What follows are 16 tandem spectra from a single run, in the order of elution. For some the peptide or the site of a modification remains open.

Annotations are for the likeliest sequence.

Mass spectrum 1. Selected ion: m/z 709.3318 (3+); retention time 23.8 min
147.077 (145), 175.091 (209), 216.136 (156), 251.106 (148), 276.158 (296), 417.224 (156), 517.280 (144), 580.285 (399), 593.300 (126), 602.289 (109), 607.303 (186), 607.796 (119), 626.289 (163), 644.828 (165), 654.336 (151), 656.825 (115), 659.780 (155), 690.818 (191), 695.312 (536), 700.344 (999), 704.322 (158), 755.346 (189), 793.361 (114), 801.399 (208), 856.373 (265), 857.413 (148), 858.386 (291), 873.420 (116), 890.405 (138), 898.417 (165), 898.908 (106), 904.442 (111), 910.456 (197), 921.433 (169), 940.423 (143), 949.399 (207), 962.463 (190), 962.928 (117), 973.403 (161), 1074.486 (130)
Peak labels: y2 at 276.158, y7 at 921.433, y14 2+ at 898.417, y15 2+ at 962.463, a2 at 175.091
Proposed sequence: AMKDEEKMEIQEM[+15.9949]QLKE
How sure: medium, 65%
Close rivals: AMKDEEKMELQEM[+15.9949]QLKE (very low, 20%); other (very low, 15%)

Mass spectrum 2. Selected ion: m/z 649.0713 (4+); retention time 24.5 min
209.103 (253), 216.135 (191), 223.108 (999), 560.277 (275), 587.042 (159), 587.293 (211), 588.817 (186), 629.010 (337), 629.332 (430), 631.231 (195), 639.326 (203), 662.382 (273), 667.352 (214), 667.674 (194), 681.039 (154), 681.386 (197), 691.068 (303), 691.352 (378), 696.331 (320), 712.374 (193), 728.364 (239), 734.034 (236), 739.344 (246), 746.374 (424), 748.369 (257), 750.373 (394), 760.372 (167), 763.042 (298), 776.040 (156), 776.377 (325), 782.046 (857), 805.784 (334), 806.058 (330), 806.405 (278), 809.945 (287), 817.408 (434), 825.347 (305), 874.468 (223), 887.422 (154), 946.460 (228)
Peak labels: y4 at 560.277, y6 at 746.374, y7 at 817.408, y8 at 946.460, b2 at 209.103, b10 2+ at 588.817, b11 2+ at 639.326, b13 2+ at 760.372, y6-H2O at 728.364
Proposed sequence: AHLQDVNRELTNQQEASVERQQ
How sure: fairly high, 90%
Elemental formula: C105H173N37O40 | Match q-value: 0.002 | Protein's organism: Homo sapiens

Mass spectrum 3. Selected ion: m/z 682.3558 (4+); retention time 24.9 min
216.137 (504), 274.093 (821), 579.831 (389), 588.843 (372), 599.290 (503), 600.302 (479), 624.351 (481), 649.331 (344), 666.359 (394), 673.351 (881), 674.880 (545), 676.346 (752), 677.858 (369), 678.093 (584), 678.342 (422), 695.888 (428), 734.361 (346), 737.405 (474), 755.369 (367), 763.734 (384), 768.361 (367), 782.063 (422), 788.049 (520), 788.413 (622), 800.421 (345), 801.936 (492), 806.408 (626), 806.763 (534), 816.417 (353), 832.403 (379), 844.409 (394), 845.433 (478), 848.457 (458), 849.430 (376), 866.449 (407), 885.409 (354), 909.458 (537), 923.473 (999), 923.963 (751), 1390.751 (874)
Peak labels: y5 at 666.359, y14 2+ at 832.403, y22 3+ at 866.449, b7 at 848.457, b10 2+ at 588.843, b11 2+ at 624.351, b12 2+ at 674.880, b15 2+ at 845.433, b20 3+ at 763.734, b21 3+ at 806.408, y5-NH3 at 649.331, b10-H2O 2+ at 579.831, precursor-H2O 4+ at 677.858, precursor-NH3 4+ at 678.093, precursor-NH3 4+ isotope at 678.342
Proposed sequence: [+42.0106]-STGLRYKSKLATPEDKQDIDKQY
How sure: fairly high, 90%
Elemental formula: C119H192N32O41 | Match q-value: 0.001 | Protein's organism: Homo sapiens

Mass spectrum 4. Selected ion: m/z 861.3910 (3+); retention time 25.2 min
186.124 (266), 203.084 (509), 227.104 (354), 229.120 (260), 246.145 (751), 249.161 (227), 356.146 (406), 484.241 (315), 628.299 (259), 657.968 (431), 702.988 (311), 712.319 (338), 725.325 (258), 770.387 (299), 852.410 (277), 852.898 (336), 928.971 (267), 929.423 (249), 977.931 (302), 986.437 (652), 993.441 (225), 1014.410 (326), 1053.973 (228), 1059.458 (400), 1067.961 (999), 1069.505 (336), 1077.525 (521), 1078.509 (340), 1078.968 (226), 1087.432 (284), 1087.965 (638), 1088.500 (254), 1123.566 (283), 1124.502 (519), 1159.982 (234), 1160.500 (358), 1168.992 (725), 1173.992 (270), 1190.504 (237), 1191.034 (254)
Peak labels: y2 at 246.145, b2 at 203.084, b20 2+ at 1168.992, y2-NH3 at 229.120, y8-H2O at 993.441, b7-H2O at 725.325, b19-NH3 2+ at 1078.968, b20-NH3 2+ at 1160.500, internal PEE at 356.146, internal PEEK at 484.241
Proposed sequence: MAPEEKGDKDDQLNKETEDYLN
How sure: low, 60%
Close rivals: other (low, 40%)

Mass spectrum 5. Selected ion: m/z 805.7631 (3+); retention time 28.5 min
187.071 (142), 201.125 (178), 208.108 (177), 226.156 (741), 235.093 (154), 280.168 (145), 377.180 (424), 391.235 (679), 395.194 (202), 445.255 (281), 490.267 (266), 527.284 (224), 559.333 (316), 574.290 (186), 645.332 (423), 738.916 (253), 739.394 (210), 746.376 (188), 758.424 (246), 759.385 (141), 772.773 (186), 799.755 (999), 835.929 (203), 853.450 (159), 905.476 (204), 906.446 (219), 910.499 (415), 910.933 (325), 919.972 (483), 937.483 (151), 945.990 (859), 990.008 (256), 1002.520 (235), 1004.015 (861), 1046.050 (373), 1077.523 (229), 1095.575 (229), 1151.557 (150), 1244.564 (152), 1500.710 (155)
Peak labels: y3 at 391.235, y5 at 559.333, y5 2+ at 280.168, y17 2+ at 853.450, y19 2+ at 945.990, y20 2+ at 1002.520, y21 2+ at 1046.050, y22 2+ at 1095.575, y19-NH3 2+ at 937.483, b2-H2O at 208.108, b4-NH3 at 395.194, b17-H2O 2+ at 835.929, b19-H2O 2+ at 919.972, b21-H2O 2+ at 1004.015, precursor-H2O 3+ at 799.755, internal SL at 201.125, internal PK at 226.156
Proposed sequence: QPVSLANTQPRGPPASSPAPAPKF
How sure: fairly high, 90%
Elemental formula: C108H171N31O32 | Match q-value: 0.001 | Protein's organism: Homo sapiens

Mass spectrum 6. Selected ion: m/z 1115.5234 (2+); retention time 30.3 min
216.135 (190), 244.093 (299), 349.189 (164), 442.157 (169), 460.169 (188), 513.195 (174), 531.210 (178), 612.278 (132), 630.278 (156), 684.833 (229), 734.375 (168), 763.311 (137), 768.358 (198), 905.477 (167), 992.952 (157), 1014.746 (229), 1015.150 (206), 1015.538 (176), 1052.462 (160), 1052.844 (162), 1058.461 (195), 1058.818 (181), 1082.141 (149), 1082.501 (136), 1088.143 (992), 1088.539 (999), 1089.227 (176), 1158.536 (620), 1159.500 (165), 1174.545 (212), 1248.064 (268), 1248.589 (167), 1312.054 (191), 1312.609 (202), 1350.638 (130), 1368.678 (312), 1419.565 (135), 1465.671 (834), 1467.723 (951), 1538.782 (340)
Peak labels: y8 at 763.311, b12 at 1158.536, b14 at 1368.678, b14 2+ at 684.833, b15 at 1467.723, b15 2+ at 734.375, b16 at 1538.782, y13-H2O at 1312.609, b14-H2O at 1350.638, internal DGA at 244.093
Proposed sequence: SGSGPSLKGEEEPLVASEDGAVD
How sure: low, 60%
Close rivals: other (low, 40%)

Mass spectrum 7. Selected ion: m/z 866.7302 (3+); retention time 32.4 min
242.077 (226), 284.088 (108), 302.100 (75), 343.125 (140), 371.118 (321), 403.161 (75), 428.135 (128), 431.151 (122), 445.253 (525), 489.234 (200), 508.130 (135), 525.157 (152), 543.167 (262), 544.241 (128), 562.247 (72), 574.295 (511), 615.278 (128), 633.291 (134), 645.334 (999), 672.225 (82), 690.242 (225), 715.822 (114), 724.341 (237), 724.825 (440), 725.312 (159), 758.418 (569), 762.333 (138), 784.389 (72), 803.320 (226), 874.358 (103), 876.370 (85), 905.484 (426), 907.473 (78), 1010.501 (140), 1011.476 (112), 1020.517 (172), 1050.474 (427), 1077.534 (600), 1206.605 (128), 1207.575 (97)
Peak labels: b8 at 784.389, b10 at 1010.501, b12 at 1206.605
Proposed sequence: RGPVSGTEPEPVYSMEAADYREAS
How sure: low, 60%
Close rivals: other (low, 40%)

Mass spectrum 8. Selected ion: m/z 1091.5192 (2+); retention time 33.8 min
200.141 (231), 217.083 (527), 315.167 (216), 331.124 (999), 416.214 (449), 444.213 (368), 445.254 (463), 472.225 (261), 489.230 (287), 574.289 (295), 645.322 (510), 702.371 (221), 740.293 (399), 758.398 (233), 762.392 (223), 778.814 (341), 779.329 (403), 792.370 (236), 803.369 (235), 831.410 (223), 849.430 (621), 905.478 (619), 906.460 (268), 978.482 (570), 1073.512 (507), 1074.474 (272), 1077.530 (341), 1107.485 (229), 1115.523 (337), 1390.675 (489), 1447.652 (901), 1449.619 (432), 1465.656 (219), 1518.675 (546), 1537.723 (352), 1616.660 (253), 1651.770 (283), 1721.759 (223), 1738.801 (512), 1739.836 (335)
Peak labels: y8 at 762.392, y9 at 849.430, y10 at 978.482, y14 at 1390.675, y15 at 1537.723, y16 at 1651.770, y17 at 1738.801, b2 at 217.083, b3 at 331.124, b4 at 444.213, y9-H2O at 831.410, a4 at 416.214, internal NIS at 315.167
Proposed sequence: SENISNFNNALESKTAASGVE
How sure: fairly high, 90%
Elemental formula: C90H144N26O37 | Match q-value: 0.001 | Protein's organism: Homo sapiens

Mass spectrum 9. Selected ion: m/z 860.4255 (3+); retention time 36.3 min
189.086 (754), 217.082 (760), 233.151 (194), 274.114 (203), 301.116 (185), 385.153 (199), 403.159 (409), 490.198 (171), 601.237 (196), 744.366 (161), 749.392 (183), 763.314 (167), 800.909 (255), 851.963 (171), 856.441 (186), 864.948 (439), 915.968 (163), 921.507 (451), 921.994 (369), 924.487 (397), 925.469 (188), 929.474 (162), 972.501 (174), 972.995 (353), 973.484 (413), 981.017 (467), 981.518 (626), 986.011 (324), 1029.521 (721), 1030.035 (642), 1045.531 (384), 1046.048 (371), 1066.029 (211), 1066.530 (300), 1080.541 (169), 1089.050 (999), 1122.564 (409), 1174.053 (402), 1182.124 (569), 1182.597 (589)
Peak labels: y2 at 233.151, y16 2+ at 924.487, y17 2+ at 981.017, y18 2+ at 1045.531, y19 2+ at 1089.050, b2 at 217.082, b3 at 403.159, b4 at 490.198, b20 2+ at 1174.053, y16-NH3 2+ at 915.968, y17-NH3 2+ at 972.501, y19-NH3 2+ at 1080.541, b3-H2O at 385.153, b5-H2O at 601.237, a2 at 189.086, y17-NH3 2+ isotope at 972.995, y17 2+ isotope at 981.518
Proposed sequence: SEWSELQSQERSEQKKSEGLIT
How sure: fairly high, 90%
Elemental formula: C108H175N31O42 | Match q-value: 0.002 | Protein's organism: Homo sapiens

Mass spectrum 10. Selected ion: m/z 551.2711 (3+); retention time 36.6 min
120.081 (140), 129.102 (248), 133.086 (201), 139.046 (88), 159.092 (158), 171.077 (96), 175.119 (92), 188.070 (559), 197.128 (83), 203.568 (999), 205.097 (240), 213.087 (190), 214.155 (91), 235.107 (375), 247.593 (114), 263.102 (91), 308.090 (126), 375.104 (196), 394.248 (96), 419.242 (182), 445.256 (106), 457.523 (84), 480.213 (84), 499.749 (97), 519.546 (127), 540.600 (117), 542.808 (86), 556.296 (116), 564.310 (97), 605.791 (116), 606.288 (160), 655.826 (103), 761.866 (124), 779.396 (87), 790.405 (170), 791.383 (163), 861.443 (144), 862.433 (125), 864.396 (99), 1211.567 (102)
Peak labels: y7 at 791.383, y10 at 1211.567, y10 2+ at 606.288, b8 at 861.443, b9 2+ at 499.749, b10 2+ at 556.296, imm(F) at 120.081, imm(W) at 159.092
Proposed sequence: KSAPGSFWHIQADHA
How sure: fairly high, 90%
Close rivals: DFEGKDVATKVGEAW (very low, 5%)
Elemental formula: C75H106N22O21 | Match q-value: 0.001 | Protein's organism: Homo sapiens

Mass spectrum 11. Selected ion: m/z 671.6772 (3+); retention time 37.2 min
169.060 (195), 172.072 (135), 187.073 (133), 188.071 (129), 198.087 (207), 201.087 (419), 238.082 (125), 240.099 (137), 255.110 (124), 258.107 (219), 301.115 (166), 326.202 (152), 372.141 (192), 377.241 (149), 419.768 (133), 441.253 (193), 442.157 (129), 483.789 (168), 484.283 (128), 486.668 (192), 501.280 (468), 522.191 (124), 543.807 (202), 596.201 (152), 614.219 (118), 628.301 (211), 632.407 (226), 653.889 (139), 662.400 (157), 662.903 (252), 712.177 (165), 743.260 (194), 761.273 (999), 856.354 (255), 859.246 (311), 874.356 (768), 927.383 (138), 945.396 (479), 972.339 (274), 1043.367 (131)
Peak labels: no assignments
Proposed sequence: [+42.0106]-AAPEERDLTQEQTEKLL
How sure: low, 60%
Close rivals: other (low, 40%)

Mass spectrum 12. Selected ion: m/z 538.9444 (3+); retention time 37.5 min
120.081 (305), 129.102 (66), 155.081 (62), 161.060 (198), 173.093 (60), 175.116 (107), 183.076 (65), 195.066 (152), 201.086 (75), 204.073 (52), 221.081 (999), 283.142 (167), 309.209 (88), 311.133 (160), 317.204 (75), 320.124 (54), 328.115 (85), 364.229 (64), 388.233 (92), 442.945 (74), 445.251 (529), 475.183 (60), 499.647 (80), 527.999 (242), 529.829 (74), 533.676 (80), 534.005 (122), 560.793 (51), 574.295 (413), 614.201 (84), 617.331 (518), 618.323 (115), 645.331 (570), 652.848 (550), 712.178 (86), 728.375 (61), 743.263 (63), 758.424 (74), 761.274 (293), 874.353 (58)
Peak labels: y11 2+ at 617.331, y12 2+ at 652.848, b2 at 183.076, b4 at 311.133, a2 at 155.081, a4 at 283.142, imm(F) at 120.081
Proposed sequence: [-17.0265]-QAGAAGSRMNFRPGVL
How sure: low, 60%
Close rivals: other (low, 40%)

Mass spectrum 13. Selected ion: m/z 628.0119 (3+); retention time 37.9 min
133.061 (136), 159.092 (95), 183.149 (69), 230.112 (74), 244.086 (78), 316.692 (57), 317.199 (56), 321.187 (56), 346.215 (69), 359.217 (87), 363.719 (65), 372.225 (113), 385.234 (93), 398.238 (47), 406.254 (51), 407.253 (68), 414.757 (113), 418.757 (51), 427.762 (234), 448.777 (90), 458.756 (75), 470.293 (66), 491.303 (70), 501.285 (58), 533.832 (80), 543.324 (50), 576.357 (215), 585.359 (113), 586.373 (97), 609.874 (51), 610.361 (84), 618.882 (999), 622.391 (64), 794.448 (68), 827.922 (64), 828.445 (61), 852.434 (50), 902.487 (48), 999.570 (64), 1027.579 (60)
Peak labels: y1 at 133.061, y8 at 902.487, y14 2+ at 827.922, b7 at 794.448, b4-H2O at 398.238, imm(W) at 159.092
Proposed sequence: KVTSIQHWVQKTIAEN
How sure: fairly high, 90%
Elemental formula: C84H136N24O25 | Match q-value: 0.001 | Protein's organism: Homo sapiens

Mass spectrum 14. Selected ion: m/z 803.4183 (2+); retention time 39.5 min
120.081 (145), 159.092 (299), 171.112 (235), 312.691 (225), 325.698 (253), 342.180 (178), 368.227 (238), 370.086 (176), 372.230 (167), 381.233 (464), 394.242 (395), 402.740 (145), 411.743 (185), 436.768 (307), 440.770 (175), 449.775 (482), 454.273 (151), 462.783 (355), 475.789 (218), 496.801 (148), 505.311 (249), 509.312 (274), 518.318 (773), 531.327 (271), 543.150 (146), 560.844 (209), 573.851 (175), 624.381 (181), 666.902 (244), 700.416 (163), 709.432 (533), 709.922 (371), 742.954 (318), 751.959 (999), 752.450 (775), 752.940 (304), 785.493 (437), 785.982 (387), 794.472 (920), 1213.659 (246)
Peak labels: b11 at 1213.659, a2 at 171.112, imm(W) at 159.092
Proposed sequence: TPPPRPPVLEEWTS
How sure: low, 60%
Close rivals: other (low, 40%)

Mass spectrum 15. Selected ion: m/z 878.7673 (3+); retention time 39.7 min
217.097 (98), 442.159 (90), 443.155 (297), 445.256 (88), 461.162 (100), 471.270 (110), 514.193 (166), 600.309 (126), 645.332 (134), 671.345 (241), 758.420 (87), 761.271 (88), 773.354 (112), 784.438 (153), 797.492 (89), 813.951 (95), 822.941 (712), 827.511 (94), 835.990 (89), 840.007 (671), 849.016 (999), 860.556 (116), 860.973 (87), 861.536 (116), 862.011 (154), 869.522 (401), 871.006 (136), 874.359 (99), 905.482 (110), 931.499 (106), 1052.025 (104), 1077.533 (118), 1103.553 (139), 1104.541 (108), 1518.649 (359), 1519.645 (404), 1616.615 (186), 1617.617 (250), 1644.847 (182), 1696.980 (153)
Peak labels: y15 2+ at 822.941, b4 at 461.162, y15-H2O 2+ at 813.951, b4-H2O at 443.155, b5-H2O at 514.193
Proposed sequence: [-17.0265]-QDFSASGWQPGTEYDNVVLKKGPK
How sure: low, 60%
Close rivals: other (low, 40%)

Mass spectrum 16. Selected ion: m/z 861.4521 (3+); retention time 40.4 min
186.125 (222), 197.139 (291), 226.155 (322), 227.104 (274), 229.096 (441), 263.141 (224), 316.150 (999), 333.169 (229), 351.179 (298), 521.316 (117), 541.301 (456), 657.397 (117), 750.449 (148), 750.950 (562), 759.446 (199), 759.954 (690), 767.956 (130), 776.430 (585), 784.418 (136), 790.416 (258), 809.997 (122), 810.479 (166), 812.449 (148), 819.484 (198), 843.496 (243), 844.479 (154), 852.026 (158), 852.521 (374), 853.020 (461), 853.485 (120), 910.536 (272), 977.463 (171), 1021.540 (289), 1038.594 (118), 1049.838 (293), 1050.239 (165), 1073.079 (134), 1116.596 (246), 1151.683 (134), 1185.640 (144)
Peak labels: y3 at 316.150, y5 at 541.301, y9 at 910.536, y10 at 1038.594, y11 at 1151.683, y19 2+ at 1073.079, y20 2+ at 1116.596, y21 3+ at 790.416, b3 at 351.179, b9 at 977.463, b18 2+ at 1021.540, b3-H2O at 333.169, a2 at 186.125
Proposed sequence: NVHSGSTFFKYYLQGAKIPKPEA
How sure: fairly high, 90%
Elemental formula: C121H180N30O33 | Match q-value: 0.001 | Protein's organism: Homo sapiens

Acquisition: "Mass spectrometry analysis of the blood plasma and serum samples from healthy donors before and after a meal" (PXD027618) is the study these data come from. Material from Homo sapiens was analysed. Sample details: material: blood serum; clinical group: healthy; extract: endogenous peptides (below 10 kDa ultrafiltrate, C18 desalted). Digestion: none; peptides measured without protease treatment. Mass spectrometer used: Q Exactive HF.